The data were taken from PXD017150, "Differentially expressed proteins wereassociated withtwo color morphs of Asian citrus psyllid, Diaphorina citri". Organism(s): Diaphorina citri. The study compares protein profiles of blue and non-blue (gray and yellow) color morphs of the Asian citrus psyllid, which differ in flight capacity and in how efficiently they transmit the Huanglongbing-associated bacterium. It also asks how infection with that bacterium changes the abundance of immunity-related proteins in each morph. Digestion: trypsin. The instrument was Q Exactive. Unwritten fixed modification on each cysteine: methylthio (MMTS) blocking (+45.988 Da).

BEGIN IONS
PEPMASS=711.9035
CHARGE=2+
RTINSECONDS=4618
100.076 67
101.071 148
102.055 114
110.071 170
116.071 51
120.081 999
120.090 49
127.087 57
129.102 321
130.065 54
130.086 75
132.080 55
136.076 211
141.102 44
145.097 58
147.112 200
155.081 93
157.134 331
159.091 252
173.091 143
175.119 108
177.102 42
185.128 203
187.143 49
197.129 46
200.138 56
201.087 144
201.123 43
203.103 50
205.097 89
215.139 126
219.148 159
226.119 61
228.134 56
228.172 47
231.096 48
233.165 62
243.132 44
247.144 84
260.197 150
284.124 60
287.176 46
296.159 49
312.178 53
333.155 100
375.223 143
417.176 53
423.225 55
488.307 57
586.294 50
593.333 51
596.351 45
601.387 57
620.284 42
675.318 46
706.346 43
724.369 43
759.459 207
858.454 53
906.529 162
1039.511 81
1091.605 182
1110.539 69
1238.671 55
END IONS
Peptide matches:
- ALFGQFGTILDLK (high, 99%)
Mods: none | Precursor error: +0.4 ppm | Explained intensity: 54% | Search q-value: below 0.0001 | Protein: Ras GTPase-activating protein-binding protein 1 isoform X1 (LOC103511029, A0A1S4EDL1) | Protein's organism: Diaphorina citri | Measured neutral mass: 1421.792 Da | Order not shown by the fragments: A1-L2, G4-Q5, G7-T8
Peak annotations: 120.081 is F immonium; 157.134 is a2; 129.102 is y1-H2O; 759.459 is y7; 185.128 is b2; 147.112 is y1; 1091.605 is y10; 906.529 is y8; 260.197 is y2; 101.071 is Q immonium; 375.223 is y3; 215.139 is int(TI); 333.155 is int(FGQ); 205.097 is int(FG); 130.086 is y1-NH3; 601.387 is y5; 488.307 is y4; 1238.671 is y11; 187.143 is int(TI-CO); 197.129 is int(TI-H2O); 177.102 is int(FG-CO)